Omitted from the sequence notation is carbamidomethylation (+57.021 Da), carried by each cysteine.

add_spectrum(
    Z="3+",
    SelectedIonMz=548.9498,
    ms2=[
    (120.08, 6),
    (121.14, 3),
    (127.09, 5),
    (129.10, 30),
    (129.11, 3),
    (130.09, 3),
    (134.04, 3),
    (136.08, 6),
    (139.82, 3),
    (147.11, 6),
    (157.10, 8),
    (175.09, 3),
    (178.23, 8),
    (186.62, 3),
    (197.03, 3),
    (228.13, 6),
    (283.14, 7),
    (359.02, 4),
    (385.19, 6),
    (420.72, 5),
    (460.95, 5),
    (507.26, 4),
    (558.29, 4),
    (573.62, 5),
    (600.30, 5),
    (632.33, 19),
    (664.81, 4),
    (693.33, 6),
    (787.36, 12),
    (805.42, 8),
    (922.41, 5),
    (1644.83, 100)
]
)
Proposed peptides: {"KREIYDAHGEEGLK": "99%"}
Modifications: none | Molecular formula: C71H113N21O24 | Monoisotopic mass: 1643.8267 Da | Matched intensity: 69% | Bonds covered: 7 of 13
Fragment ions: 147.11 y1, 632.33 y6, 385.19 y7^2+, 420.72 y8^2+, 805.42 b6, 507.26 b8^2+, 600.30 b10^2+, 664.81 b11^2+, 693.33 b12^2+, 129.10 y1-H2O, 130.09 y1-NH3, 558.29 y5-NH3, 1644.83 precursor, 136.08 imm(Y)

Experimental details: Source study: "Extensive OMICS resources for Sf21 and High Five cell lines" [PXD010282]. Species listed for the study: Spodoptera frugiperda and Trichoplusia ni. Recorded for this sample: strain: High Five; material: cells; extract: tryptic peptides, high pH reversed-phase prefractionated; method: MaxQuant Andromeda peak list, HCD FTMS. Peptides were generated by digestion with trypsin. Fragments with a clear isotope pattern were recalculated as singly charged ions.